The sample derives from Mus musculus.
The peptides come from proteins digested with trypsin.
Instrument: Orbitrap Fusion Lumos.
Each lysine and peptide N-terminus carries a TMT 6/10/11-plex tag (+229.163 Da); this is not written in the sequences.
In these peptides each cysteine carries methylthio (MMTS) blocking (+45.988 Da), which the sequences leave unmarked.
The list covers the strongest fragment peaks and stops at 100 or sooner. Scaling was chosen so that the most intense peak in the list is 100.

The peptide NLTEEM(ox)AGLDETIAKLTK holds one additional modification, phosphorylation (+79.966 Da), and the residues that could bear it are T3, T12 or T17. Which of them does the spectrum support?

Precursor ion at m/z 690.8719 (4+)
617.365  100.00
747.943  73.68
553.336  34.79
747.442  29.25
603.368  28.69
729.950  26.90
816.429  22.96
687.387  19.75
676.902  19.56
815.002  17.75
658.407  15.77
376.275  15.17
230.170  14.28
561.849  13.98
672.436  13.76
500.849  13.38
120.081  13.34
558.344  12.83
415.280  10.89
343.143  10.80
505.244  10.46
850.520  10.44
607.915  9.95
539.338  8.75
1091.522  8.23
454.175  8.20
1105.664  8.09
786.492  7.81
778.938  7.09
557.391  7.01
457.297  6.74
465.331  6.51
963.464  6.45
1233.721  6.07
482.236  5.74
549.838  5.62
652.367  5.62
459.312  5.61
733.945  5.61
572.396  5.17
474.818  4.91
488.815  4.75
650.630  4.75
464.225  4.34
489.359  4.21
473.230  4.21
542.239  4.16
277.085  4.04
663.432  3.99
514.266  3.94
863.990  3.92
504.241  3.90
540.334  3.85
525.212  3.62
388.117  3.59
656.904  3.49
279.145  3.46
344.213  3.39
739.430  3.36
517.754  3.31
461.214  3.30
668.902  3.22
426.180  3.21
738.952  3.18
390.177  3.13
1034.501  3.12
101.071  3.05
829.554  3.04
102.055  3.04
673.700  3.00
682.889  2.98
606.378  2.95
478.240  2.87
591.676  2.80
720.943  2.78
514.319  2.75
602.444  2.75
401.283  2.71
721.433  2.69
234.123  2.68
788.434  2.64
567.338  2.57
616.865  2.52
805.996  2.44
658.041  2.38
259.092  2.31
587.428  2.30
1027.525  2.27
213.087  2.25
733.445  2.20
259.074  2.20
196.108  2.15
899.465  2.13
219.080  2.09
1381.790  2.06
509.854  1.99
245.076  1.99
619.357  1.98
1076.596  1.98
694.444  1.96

The site is T17, that is, NLTEEM(ox)AGLDETIAKLT(ph)K. What is seen for y2^2+ at 279.145, y5^2+ at 549.838 and y6^2+ at 606.378 fits T17 and does not fit T12. The fragment evidence, b3 at 558.344, b4 at 687.387 and b5 at 816.429, agrees with T17 but not with T3.

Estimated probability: 99%
Ions assigned:
y1 376.275
y2^2+ 279.145
y4^2+ 514.319
y5^2+ 549.838
y6^2+ 606.378
y7^2+ 656.904
y9^2+ 778.938
y11^2+ 863.990
b1 344.213
b2 457.297
b3 558.344
b4 687.387
b5 816.429
b6 963.464
b7 1034.501
b8 1091.522
y2-H3PO4 459.312
y3-H3PO4 572.396
y3-H2O 652.367
y4-H3PO4^2+ 465.331
y5-H3PO4^2+ 500.849
y6-H3PO4^2+ 557.391
y7-H3PO4^2+ 607.915
y8-H3PO4^2+ 672.436
y9-H3PO4^2+ 729.950
y10-H3PO4^2+ 786.492
y11-H3PO4^2+ 815.002
y12-H3PO4^2+ 850.520
b3-H2O 540.334
b6-CH4SO 899.465
b8-CH4SO 1027.525
a5 788.434
E immonium 102.055
tag ion 230.170